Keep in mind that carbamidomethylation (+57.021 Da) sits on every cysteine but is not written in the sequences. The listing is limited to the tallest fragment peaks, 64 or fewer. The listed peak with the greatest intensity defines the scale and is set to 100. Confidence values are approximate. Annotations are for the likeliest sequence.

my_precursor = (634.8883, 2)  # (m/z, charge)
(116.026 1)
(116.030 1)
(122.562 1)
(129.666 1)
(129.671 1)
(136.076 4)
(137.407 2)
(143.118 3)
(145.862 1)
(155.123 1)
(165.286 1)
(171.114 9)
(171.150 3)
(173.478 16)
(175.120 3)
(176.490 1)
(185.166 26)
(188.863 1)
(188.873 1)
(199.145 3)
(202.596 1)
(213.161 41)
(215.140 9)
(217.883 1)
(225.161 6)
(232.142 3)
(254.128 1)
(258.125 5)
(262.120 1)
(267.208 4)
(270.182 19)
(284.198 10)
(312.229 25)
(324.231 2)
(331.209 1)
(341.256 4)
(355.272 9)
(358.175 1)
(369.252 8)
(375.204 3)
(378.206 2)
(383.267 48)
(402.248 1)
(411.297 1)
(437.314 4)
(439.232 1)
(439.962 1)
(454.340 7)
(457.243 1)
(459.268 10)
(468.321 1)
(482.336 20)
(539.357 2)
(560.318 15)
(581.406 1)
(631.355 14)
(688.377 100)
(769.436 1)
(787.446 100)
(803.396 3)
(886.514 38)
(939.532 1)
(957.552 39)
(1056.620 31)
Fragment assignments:
* 175.120 = y1
* 232.142 = y2
* 331.209 = y3
* 402.248 = y4
* 459.268 = y5
* 560.318 = y6
* 631.355 = y7
* 688.377 = y8
* 787.446 = y9
* 886.514 = y10
* 957.552 = y11
* 1056.620 = y12
* 213.161 = b2
* 312.229 = b3
* 383.267 = b4
* 482.336 = b5
* 581.406 = b6
* 769.436 = y9-H2O
* 185.166 = a2
* 355.272 = a4
* 454.340 = a5
* 143.118 = internal-VA-CO
* 171.114 = internal-VA
* 171.150 = internal-VV-CO
* 199.145 = internal-VV
* 270.182 = internal-VVA
* 369.252 = internal-VVAV
Suggested sequence: LVVAVVGATGAVGR
Conf.: secure
Modifications: none
Elemental formula: C56H101N17O16
Calculated mass: 1267.7612 Da
Precursor mass error: +0.7 ppm
Intensity explained: 85%
Bond coverage: 12 of 13
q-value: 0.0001
Order not fixed by the main ion series: L1-V2

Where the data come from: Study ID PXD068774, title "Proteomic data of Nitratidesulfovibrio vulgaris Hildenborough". The sample derives from Nitratidesulfovibrio vulgaris str. Hildenborough. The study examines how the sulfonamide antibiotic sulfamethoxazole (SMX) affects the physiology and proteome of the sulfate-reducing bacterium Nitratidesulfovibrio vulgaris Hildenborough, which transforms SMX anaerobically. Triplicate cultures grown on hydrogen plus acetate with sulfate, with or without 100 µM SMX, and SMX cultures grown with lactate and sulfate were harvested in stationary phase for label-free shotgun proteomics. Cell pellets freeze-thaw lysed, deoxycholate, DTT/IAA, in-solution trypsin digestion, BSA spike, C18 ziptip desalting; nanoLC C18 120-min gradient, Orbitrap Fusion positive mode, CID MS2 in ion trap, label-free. The sample: strain: Hildenborough DSM 644; material: whole cell pellet; treatment: no sulfamethoxazole; dose: 0 µM; medium: hydrogen, acetate, sulfate; time: day 31, late stationary phase; extract: tryptic digest of crude extract. Proteins were proteolysed with trypsin. Spectra from Orbitrap Fusion, fragmentation method HCD.